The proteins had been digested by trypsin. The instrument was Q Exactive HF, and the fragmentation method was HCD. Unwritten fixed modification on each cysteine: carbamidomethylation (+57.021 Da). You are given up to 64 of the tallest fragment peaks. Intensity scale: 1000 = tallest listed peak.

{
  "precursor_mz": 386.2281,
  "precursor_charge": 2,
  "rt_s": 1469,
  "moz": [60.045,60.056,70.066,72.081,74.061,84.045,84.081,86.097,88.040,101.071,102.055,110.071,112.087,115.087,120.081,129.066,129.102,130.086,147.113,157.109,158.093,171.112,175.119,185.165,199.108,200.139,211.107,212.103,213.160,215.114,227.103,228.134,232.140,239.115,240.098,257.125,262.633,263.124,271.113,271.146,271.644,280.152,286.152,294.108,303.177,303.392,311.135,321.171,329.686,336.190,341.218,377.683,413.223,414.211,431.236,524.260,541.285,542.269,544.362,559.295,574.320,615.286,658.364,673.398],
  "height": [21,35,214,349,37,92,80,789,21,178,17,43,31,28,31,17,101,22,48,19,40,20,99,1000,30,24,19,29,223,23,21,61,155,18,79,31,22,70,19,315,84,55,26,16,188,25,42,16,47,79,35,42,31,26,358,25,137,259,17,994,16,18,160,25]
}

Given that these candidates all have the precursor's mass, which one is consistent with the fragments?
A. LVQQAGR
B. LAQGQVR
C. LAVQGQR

Pick A, LVQQAGR. Matching b and y ions: 10 for A, 3 for B and 4 for C.

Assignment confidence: 99%
Peak identities: 185.165 is a2+, 559.295 is y5+, 86.097 is imm(L/I), 431.236 is y4+, 72.081 is imm(V), 542.269 is y5-NH3+, 213.160 is b2+, 303.177 is y3+, 101.071 is imm(Q), 658.364 is y6+, 232.140 is y2+, 175.119 is y1+, 84.045 is imm(Q-NH3), 228.134 is VQ internal, 280.152 is y5++, 329.686 is y6++, 158.093 is y1-NH3+, 341.218 is b3+, 112.087 is imm(R-NH3), 413.223 is y4-H2O+, 257.125 is QQ internal, 414.211 is y4-NH3+, 286.152 is y3-NH3+, 200.139 is VQ-CO internal, 215.114 is y2-NH3+, 157.109 is y1-H2O+, 129.066 is AG internal, 321.171 is y6-NH3++